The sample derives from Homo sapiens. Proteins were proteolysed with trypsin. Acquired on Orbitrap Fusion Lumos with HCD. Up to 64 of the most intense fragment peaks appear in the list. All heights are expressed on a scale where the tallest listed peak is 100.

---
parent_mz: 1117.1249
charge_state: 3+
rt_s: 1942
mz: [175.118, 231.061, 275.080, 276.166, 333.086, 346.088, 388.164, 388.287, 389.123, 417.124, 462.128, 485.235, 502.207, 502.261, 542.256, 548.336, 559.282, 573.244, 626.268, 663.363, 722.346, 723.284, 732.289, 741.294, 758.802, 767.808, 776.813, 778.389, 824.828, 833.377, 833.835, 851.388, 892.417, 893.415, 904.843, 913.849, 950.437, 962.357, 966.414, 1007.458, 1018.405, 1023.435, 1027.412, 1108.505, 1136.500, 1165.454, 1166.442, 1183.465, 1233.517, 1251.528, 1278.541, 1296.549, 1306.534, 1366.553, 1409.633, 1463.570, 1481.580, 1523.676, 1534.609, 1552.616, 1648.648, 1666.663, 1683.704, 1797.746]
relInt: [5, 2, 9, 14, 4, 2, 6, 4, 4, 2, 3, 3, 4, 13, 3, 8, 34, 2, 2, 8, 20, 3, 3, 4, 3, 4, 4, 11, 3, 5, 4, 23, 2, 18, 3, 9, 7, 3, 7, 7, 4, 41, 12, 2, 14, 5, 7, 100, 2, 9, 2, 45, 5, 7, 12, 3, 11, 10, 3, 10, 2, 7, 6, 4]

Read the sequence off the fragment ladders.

At charge 3+, a precursor m/z of 1117.1249 gives a neutral mass of 3348.353 Da.

Reading the y ions from the C-terminus, with water plus a proton (19.018) as the start:
y1 175.118: +156.100 = R
y2 276.166: +101.048 = T
y4 502.261: +226.095 = a gap (could be E + P, in either order)
y5 559.282: +57.021 = G
y6 722.346: +163.064 = Y
y7 851.388: +129.042 = E
y8 966.414: +115.026 = D
y9 1023.435: +57.021 = G
y10 1183.465: +160.030 = C(+57.02)
y11 1296.549: +113.084 = L/I
y12 1409.633: +113.084 = L/I
y13 1523.676: +114.043 = N
y14 1683.704: +160.028 = C(+57.02)
y15 1797.746: +114.042 = N
Beyond the last y ion, up to the whole peptide (MH+): 1551.61 = a gap of unknown composition

In the b series, reading runs from the N-terminus and begins at a proton (1.007):
b2 548.336: +547.329 = a gap (could be D + K(+304.21), in either order)
b3 663.363: +115.027 = D
b4 778.389: +115.026 = D
b5 893.415: +115.026 = D
b6 950.437: +57.022 = G
b7 1007.458: +57.021 = G
b8 1136.500: +129.042 = E
b9 1251.528: +115.028 = D
b10 1366.553: +115.025 = D
b11 1481.580: +115.027 = D
b12 1552.616: +71.036 = A
b13 1666.663: +114.047 = N

These singly charged ions give only part of the sequence: (547.329 Da)DDDGGEDDDANC(cam)NLLC(cam)GDEYG(226.095 Da)TR. Mass does not tell L from I, so L stands for either.

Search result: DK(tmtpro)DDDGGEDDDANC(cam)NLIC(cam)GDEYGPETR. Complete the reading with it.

DK(tmtpro) weighs 547.329, for the gap of 547.329.
PE weighs 226.095, for the gap of 226.095.
Total: 3348.359 Da calculated, 3348.353 Da from the precursor.

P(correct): 0.95
Ion assignments: y1 (175.118), y2 (276.166), y4 (502.261), y5 (559.282), y6 (722.346), y7 (851.388), y8 (966.414), y9 (1023.435), y10 (1183.465), y11 (1296.549), y12 (1409.633), y13 (1523.676), y14 (1683.704), y15 (1797.746), b2 (548.336), b3 (663.363), b4 (778.389), b5 (893.415), b6 (950.437), b7 (1007.458), b8 (1136.500), b9 (1251.528), b9²⁺ (626.268), b10 (1366.553), b11 (1481.580), b11²⁺ (741.294), b12 (1552.616), b12²⁺ (776.813), b13 (1666.663), b13²⁺ (833.835), b14²⁺ (913.849), b16²⁺ (1027.412), y4-NH3 (485.235), y5-NH3 (542.256), y7-H2O (833.377), y10-H2O (1165.454), y10-NH3 (1166.442), y11-H2O (1278.541), b9-H2O (1233.517), b11-H2O (1463.570), b11-H2O²⁺ (732.289), b12-H2O (1534.609), b12-H2O²⁺ (767.808), b13-H2O (1648.648), b13-H2O²⁺ (824.828), b14-H2O²⁺ (904.843), b15-NH3²⁺ (962.357), b16-H2O²⁺ (1018.405), a8 (1108.505), DD internal (231.061), NC(cam) internal (275.080), C(cam)GD internal (333.086), DDD internal (346.088), C(cam)NL internal (388.164), NC(cam)N internal (389.123), GEDD internal (417.124), C(cam)GDE internal (462.128), NC(cam)NL internal (502.207)